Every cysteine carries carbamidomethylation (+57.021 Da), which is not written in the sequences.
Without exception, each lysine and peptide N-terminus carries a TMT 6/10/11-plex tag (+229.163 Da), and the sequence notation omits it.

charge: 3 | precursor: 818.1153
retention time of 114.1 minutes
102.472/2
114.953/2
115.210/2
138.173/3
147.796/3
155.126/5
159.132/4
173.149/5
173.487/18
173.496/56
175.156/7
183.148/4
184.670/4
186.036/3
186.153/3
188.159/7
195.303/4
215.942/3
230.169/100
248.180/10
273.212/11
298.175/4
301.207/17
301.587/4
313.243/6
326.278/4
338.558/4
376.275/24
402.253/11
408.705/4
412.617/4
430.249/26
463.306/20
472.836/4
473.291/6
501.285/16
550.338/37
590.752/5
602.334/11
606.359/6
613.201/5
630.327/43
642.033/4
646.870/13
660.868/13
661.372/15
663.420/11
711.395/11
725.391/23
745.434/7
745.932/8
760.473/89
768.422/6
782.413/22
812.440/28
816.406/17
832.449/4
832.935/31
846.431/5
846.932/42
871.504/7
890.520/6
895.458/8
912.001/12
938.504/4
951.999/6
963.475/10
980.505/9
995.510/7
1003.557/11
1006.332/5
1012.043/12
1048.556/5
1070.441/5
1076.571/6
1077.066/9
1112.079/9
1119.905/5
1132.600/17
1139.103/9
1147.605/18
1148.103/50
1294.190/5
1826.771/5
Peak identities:
- y1, 376.275
- y2, 463.306
- y3, 550.338
- y4, 663.420
- y5, 760.473
- y7, 1003.557
- y8, 1132.600
- y9²⁺, 745.434
- y11²⁺, 912.001
- y13²⁺, 1012.043
- y14²⁺, 1076.571
- b1, 301.207
- b2, 430.249
- b3, 501.285
- b4, 630.327
- b5, 816.406
- b6, 963.475
- b7²⁺, 660.868
- b8²⁺, 725.391
- b9²⁺, 782.413
- b10²⁺, 846.932
- b11²⁺, 895.458
- b12²⁺, 951.999
- b13²⁺, 995.510
- y6-H2O, 871.504
- a1, 273.212
- a2, 402.253
- a3, 473.291
- a4, 602.334
- precursor-NH3³⁺, 812.440
- PLS internal, 298.175
- whole tag, 230.169
- b7²⁺ isotope, 661.372
- y9²⁺ isotope, 745.932
- y14²⁺ isotope, 1077.066
Best match: AEAEWFKENEPLSSK - confident
Chemical formula: C103[13C]12H177N22[15N]3O33
Calculated monoisotopic mass: 2451.3254 Da
Precursor mass error: -0.6 ppm
Share of listed intensity explained: 64%
Bonds covered: 14 of 14

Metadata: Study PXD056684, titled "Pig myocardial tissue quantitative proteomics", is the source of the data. The specimen is from Sus scrofa domesticus. Proteolytic enzyme: trypsin. Instrument: Orbitrap Fusion (fragmentation by HCD).